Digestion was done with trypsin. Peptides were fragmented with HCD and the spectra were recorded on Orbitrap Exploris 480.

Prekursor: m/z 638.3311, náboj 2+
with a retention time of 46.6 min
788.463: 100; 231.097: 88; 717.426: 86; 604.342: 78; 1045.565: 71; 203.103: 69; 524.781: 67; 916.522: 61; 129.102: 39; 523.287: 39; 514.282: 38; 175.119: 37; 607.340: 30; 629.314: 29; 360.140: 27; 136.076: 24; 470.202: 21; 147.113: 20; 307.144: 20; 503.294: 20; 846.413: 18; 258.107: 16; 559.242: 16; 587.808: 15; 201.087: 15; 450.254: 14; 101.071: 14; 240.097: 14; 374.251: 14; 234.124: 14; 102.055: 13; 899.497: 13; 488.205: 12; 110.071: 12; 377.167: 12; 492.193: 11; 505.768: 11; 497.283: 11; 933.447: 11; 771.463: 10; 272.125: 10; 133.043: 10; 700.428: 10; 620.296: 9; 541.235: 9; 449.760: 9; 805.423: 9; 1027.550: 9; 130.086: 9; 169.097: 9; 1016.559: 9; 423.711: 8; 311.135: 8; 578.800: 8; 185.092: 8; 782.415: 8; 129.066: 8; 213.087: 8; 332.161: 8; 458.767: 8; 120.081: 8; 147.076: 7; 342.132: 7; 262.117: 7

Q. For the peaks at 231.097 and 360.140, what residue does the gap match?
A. The observed gap, 129.043, agrees with the residue mass of glutamate (E), 129.043.

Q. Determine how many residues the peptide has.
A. Length: 11 residues.

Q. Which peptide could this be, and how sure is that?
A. TEEQALTEAKR - 99%

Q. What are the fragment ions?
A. 788.46 (y7), 231.10 (b2), 717.43 (y6), 604.34 (y5), 1045.57 (y9), 203.10 (a2), 916.52 (y8), 523.29 (y9^2), 514.28 (y9-H2O^2), 175.12 (y1), 360.14 (b3), 503.29 (y4), 258.11 (int(EQ)), 559.24 (b5), 587.81 (y10^2), 201.09 (int(EA)), 450.25 (y8-NH3^2), 101.07 (imm Q), 240.10 (int(EQ-H2O)), 374.25 (y3), 102.06 (imm E), 899.50 (y8-NH3), 488.21 (b4), 449.76 (y8-H2O^2), 1027.55 (y9-H2O), 578.80 (y10-H2O^2), 213.09 (b2-H2O), 458.77 (y8^2), 342.13 (b3-H2O)

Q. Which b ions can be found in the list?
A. b2, b3, b4 and b5.